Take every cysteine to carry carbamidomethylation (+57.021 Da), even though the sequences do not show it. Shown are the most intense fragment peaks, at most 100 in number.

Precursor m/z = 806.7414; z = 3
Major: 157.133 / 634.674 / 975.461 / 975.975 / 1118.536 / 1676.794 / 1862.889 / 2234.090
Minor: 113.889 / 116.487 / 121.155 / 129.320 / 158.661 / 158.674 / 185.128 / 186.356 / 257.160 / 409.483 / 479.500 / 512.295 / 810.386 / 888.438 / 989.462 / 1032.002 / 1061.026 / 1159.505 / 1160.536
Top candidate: AIGGGLSSVGGGSSTIKYTTTSSSSR
Match probability: 90%
PTMs: none
Chemical formula: C99H168N30O40
Monoisotopic mass: 2417.2034 Da
Mass error: -0.4 ppm
Share of listed intensity explained: 68%
Backbone bonds with an ion: 8 of 25
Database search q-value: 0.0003
Order taken from the database: A1-I2, G11-K17, Y18-R26
Labelled peaks:
- a2, 157.133
- b2, 185.128
- y16^2, 810.386
- y18^2, 888.438
- y20^2, 975.461
- y9, 989.462
- y21^2, 1032.002
- y17, 1676.794
- y19, 1862.889
- y24, 2234.090

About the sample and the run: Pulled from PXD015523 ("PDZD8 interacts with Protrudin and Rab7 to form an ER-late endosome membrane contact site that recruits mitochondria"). Sample from Homo sapiens. Experimental condition: strain: HCT116; material: cells; treatment: DSP crosslinking; extract: immunoprecipitation, on-bead tryptic digest. The proteins were cleaved with trypsin. The spectra were recorded on Q Exactive Plus. Fragment m/z values are singly charged equivalents where a charge could be assigned, and as recorded otherwise.